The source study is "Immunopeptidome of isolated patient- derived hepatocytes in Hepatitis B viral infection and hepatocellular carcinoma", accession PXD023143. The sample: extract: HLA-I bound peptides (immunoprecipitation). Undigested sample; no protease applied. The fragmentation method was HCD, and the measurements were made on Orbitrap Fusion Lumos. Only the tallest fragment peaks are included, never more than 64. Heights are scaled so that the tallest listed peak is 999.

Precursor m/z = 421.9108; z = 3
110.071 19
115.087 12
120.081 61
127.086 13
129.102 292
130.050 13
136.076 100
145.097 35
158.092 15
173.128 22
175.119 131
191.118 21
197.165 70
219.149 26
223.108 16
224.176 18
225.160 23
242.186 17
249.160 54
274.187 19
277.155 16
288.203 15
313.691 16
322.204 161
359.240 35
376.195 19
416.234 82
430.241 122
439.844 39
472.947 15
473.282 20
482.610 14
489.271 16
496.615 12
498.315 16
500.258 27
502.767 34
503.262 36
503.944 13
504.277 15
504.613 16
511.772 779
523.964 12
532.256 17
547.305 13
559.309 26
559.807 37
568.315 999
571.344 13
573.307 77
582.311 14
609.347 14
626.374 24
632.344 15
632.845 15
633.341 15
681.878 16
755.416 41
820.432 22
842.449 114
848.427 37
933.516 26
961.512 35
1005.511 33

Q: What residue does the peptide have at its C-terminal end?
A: The residue is arginine (R).

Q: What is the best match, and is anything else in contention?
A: KLYSEQRAIR - very strong

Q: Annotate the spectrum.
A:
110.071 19 ?
115.087 12 ?
120.081 61 ?
127.086 13 ?
129.102 292 ?
130.050 13 ?
136.076 100 immonium Y
145.097 35 ?
158.092 15 y1-NH3
173.128 22 ?
175.119 131 y1
191.118 21 ?
197.165 70 ?
219.149 26 ?
223.108 16 ?
224.176 18 b2-H2O
225.160 23 b2-NH3
242.186 17 b2
249.160 54 int. LY-CO
274.187 19 ?
277.155 16 int. LY
288.203 15 y2
313.691 16 y5-NH3^2
322.204 161 y5^2
359.240 35 y3
376.195 19 ?
416.234 82 parent-NH3^3
430.241 122 y7^2
439.844 39 ?
472.947 15 ?
473.282 20 ?
482.610 14 ?
489.271 16 ?
496.615 12 ?
498.315 16 y4-NH3
500.258 27 ?
502.767 34 y8-H2O^2
503.262 36 y8-NH3^2
503.944 13 ?
504.277 15 ?
504.613 16 ?
511.772 779 y8^2
523.964 12 ?
532.256 17 ?
547.305 13 ?
559.309 26 y9-H2O^2
559.807 37 ?
568.315 999 y9^2
571.344 13 ?
573.307 77 ?
582.311 14 ?
609.347 14 ?
626.374 24 y5-NH3
632.344 15 ?
632.845 15 ?
633.341 15 ?
681.878 16 ?
755.416 41 y6-NH3
820.432 22 ?
842.449 114 y7-NH3
848.427 37 ?
933.516 26 ?
961.512 35 ?
1005.511 33 y8-NH3

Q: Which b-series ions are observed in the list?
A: b2.

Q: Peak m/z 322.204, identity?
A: For m/z 322.204, the assignment is y5^2: the last 5 residues (QRAIR), charge 2+.

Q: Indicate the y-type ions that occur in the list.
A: y1, y2, y3, y5, y7, y8 and y9.

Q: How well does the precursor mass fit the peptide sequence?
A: With a calculated m/z of 421.9104, the error comes to +0.8 ppm.